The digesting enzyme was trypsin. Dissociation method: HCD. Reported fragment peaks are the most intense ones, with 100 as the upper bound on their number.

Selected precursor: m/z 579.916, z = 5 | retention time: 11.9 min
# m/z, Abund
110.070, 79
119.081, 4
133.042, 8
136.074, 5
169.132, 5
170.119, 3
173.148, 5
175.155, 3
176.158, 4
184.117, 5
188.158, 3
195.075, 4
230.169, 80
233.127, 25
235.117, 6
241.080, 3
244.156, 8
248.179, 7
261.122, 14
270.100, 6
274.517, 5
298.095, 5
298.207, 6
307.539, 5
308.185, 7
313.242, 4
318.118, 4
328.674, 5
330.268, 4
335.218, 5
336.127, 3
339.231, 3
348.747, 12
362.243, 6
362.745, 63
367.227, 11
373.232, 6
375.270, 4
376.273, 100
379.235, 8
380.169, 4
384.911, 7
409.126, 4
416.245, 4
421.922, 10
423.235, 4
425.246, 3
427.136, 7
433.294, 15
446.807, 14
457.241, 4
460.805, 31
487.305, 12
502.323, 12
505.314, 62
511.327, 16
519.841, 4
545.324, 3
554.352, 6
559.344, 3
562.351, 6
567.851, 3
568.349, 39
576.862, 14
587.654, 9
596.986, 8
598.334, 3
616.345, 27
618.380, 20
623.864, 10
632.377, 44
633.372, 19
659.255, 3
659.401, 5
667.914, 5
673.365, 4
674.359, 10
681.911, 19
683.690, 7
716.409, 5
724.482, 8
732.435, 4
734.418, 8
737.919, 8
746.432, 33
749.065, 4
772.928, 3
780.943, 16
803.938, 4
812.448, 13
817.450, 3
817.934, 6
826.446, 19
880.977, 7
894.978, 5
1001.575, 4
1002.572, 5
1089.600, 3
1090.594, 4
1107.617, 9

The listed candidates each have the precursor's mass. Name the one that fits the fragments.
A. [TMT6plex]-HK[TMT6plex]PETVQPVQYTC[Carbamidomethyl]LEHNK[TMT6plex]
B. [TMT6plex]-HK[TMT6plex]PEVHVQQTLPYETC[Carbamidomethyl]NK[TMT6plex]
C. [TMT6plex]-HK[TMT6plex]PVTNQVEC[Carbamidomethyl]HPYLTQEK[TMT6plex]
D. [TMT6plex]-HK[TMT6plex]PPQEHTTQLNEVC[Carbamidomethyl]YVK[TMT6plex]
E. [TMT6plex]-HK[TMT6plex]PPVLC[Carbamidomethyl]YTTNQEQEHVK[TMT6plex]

C, i.e. [TMT6plex]-HK[TMT6plex]PVTNQVEC[Carbamidomethyl]HPYLTQEK[TMT6plex]. Counting the matched b and y ions gives 6 for A, 6 for B, 23 for C, 6 for D and 6 for E.

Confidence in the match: firm, 99%
Ions assigned:
y1 376.27
y2 505.31
y3 633.37
y4 734.42
y7 1107.62
b1 367.23
b1++ 184.12
b2 724.48
b2++ 362.75
b3+++ 274.52
b4++ 460.81
b4+++ 307.54
b5++ 511.33
b6++ 568.35
b6+++ 379.24
b7++ 632.38
b7+++ 421.92
b8++ 681.91
b9++ 746.43
b10++ 826.45
b11++ 894.98
b11+++ 596.99
b13+++ 683.69
y2-H2O 487.31
y2-H2O++ 244.16
y3-NH3 616.35
y3-H2O++ 308.19
y4-H2O 716.41
y7-H2O 1089.60
y7-NH3 1090.59
b5-H2O++ 502.32
b6-H2O++ 559.34
b7-NH3++ 623.86
b9-NH3++ 737.92
b10-NH3++ 817.93
a1 339.23
int(PY-CO) 233.13
int(HP) 235.12
int(PY) 261.12
int(C[Carbamidomethyl]H-CO) 270.10
int(C[Carbamidomethyl]H) 298.10
int(EC[Carbamidomethyl]H-H2O) 409.13
int(EC[Carbamidomethyl]H) 427.14
Imm-H 110.07
Imm-C(cam) 133.04
Imm-Y 136.07
whole tag 230.17